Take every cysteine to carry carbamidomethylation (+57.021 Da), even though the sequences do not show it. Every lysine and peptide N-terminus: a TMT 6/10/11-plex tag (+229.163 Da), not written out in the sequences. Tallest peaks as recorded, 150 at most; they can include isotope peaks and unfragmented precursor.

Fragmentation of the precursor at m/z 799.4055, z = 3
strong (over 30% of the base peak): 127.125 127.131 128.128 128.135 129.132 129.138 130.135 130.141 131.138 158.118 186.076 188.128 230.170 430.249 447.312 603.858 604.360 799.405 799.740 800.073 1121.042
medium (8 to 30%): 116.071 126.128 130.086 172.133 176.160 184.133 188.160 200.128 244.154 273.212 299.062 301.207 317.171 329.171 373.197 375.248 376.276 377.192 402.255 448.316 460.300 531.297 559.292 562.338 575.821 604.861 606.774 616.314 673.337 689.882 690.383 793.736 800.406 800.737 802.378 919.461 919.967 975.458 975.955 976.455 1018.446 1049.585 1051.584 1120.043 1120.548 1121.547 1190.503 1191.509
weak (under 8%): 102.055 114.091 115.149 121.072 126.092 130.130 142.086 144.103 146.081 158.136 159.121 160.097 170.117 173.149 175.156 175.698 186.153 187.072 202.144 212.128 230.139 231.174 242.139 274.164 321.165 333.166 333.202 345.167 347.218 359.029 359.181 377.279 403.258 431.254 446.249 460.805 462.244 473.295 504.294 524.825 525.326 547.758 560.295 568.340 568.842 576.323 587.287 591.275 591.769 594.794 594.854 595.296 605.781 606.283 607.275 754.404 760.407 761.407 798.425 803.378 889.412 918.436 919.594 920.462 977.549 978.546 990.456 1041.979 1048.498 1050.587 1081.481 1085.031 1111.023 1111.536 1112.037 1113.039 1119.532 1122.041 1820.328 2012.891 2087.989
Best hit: AEEGGESEGDASEKDAK (prob. 99%)
Precursor mass error: -0.5 ppm
Cleavages seen: 15 of 16
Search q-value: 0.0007
Source protein: 17S U2 SnRNP complex component HTATSF1 (Htatsf1, Q8BGC0)
Taxon: Mus musculus
Order not fixed by the main ion series: G9-D10
Annotated peaks: [(128.128, "reporter"), (447.312, "y2"), (799.740, "p+++ iso1"), (230.170, "whole tag"), (129.138, "reporter"), (130.135, "reporter"), (128.135, "reporter"), (129.132, "reporter"), (799.405, "p+++"), (130.141, "reporter"), (603.858, "y7++"), (800.073, "p+++ iso2"), (127.131, "reporter"), (604.360, "y7++ iso1"), (131.138, "reporter"), (127.125, "reporter"), (430.249, "b2"), (800.406, "p+++ iso3"), (1190.503, "b10"), (975.458, "b15++"), (975.955, "b15++ iso1"), (301.207, "b1"), (460.300, "y4++"), (376.276, "y1"), (802.378, "b6"), (1191.509, "b10 iso1"), (448.316, "y2 iso1"), (559.292, "b3"), (402.255, "a2"), (976.455, "b15++ iso2"), (604.861, "y7++ iso2"), (689.882, "y9++"), (793.736, "p-NH3+++"), (616.314, "b4"), (126.128, "reporter"), (690.383, "y9++ iso1"), (531.297, "a3"), (273.212, "a1"), (1018.446, "b8"), (562.338, "y3"), (919.967, "y14++ iso1"), (673.337, "b5"), (919.461, "y14++"), (568.842, "y6++ iso1"), (889.412, "b7"), (568.340, "y6++"), (431.254, "b2 iso1"), (594.854, "y7-H2O++"), (377.279, "y1 iso1"), (920.462, "y14++ iso2"), (803.378, "b6 iso1"), (560.295, "b3 iso1"), (473.295, "internal-KD"), (990.456, "a8"), (231.174, "whole tag iso1"), (1048.498, "y16++"), (102.055, "immonium E"), (524.825, "y5++"), (403.258, "a2 iso1"), (460.805, "y4++ iso1"), (525.326, "y5++ iso1"), (187.072, "internal-EG"), (919.594, "y4"), (130.130, "reporter"), (754.404, "y10++")]

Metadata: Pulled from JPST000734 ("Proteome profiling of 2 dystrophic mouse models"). The sample was obtained from Mus musculus. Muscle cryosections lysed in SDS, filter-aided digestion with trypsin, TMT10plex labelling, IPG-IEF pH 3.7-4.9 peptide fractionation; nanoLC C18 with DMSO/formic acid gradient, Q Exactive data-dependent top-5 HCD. Sample details: strain: C57BL/6 background; material: tibialis anterior muscle; health: mixed: healthy and Duchenne muscular dystrophy models; time: 16 weeks of age; multiplexed genotypes: wild type, mdx, mdx52 (3 mice each); fraction: IEF fraction 17. Proteolysis was carried out with trypsin. Instrument and fragmentation method: Q Exactive, HCD.